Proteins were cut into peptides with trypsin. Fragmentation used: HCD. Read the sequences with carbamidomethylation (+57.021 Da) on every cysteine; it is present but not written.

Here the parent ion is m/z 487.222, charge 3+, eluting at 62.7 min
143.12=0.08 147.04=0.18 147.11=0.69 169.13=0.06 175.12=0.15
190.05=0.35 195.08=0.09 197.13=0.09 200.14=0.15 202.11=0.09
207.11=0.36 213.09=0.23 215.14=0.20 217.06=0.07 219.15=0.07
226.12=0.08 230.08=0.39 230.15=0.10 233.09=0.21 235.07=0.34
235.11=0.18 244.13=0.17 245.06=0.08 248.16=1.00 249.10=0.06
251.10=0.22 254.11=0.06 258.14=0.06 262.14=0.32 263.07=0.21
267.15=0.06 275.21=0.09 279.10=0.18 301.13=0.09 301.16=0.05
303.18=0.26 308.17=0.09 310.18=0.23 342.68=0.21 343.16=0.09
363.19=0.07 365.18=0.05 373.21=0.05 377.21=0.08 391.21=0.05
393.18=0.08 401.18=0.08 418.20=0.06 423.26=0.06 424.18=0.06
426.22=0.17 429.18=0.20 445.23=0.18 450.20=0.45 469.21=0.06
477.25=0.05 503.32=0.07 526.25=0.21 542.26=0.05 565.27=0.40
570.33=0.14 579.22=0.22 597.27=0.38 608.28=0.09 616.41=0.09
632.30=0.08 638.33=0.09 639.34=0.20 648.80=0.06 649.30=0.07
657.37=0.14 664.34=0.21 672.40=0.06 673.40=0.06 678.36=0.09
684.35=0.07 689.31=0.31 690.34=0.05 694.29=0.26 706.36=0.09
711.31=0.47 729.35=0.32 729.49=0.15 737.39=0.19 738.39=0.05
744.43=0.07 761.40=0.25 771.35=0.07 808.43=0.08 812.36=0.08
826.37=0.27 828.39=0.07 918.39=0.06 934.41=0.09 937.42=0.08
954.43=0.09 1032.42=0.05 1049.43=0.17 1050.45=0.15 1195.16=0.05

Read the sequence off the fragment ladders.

The neutral mass calculated from the precursor m/z 487.222 and charge 3+ is 1458.644 Da.

The y-ion series, read from the C-terminus, with a start of 19.018 (water plus a proton):
y1 147.11: +128.09 = K
y2 248.16: +101.05 = T
y3 363.19: +115.03 = D
y4 526.25: +163.06 = Y
y5 689.31: +163.06 = Y
y6 826.37: +137.06 = H
y7 954.43: +128.06 = Q
Gap from the last y ion to MH+: 505.22 = a stretch of undetermined residues

The b ladder begins at 1.007 (a proton) and is read from the N-terminus:
b2 279.10: +278.09 = a gap that could be D + Y, or F + M, or M + M(+15.99)
b? 771.35: +492.25 = a stretch of undetermined residues
b? 934.41: +163.06 = Y

Given the precursor mass, the b ion at 279.10 and the y ion at 954.43 break bonds that are 227.13 apart: a gap that could be A + R, or L/I + N, or Q + V

Reading, N- to C-terminus: {278.09}{227.13}QHYYDTK (unresolved stretches are given as masses).

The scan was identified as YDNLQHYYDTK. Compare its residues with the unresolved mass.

278.09 Da is YD, whose residues add up to 278.090.
227.13 Da is NL, whose residues add up to 227.127.
Calculated mass 1458.642 Da; observed 1458.644 Da.

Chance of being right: 99%
Fragment annotation:
147.11 → y1
248.16 → y2
363.19 → y3
526.25 → y4
689.31 → y5
826.37 → y6
954.43 → y7
648.80 → y10^2
279.10 → b2
771.35 → b6
934.41 → b7
230.15 → y2-H2O
469.21 → y7-NH3^2
251.10 → a2
343.16 → internal DNL
649.30 → y10^2 iso1